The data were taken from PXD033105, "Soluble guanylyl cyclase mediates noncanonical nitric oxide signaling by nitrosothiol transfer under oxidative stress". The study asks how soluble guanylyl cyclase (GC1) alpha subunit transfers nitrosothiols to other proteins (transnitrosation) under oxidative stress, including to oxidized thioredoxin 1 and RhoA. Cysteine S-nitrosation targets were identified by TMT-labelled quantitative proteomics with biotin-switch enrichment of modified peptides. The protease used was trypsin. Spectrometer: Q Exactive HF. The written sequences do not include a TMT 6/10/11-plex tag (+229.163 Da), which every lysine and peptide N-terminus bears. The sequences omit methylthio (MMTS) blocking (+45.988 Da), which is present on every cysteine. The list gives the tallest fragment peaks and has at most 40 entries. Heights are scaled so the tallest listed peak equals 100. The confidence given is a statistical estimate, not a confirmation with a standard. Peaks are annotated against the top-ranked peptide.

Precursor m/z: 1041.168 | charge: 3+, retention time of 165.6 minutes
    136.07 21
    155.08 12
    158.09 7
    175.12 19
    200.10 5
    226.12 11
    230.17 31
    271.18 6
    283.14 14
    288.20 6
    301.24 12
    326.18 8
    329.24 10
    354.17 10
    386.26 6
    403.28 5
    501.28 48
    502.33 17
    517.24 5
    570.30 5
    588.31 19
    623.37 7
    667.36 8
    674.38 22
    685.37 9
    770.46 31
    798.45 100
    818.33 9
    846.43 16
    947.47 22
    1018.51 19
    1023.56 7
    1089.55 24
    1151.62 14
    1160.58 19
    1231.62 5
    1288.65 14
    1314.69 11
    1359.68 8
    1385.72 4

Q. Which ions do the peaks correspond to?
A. {"y(1) +R": 175.12, "y(2) +L": 288.20, "y(4) +TL": 502.33, "y(6) +GD": 674.38, "y(8) +GD": 846.43, "y(9) +T": 947.47, "y(10) +A": 1018.51, "y(11) +A": 1089.55, "y(12) +A": 1160.58, "y(13) +A": 1231.62, "y(14) +G": 1288.65, "y(15) +A": 1359.68, "b(1) +V": 329.24, "b(2) +G": 386.26, "b(3) +D": 501.28, "b(4) +S": 588.31, "b(5) +P": 685.37, "b(6) +I": 798.45, "b(9) +PGA": 1023.56, "b(11) +GA": 1151.62, "b(12) +Y": 1314.69, "b(13) +A": 1385.72, "y(1)-NH3": 158.09, "y(2)-NH3": 271.18, "b(4)-H2O": 570.30, "b(5)-H2O": 667.36, "a(1)": 301.24, "a(6)": 770.46, "internal PG": 155.08, "internal AGA": 200.10, "internal PGA": 226.12, "internal PGAG": 283.14, "internal PGAGA": 354.17, "internal PGAGAY": 517.24, "imm. Y": 136.07, "cleaved tag": 230.17}

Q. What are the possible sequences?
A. VGDSPIPGAGAYADDM(ox)AGAAAATGDGDTLLR
Certainty: 99%

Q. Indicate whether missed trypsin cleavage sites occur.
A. No, none.

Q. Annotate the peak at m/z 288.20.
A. m/z 288.20 = y(2); the last 2 residues (LR), charge 1+.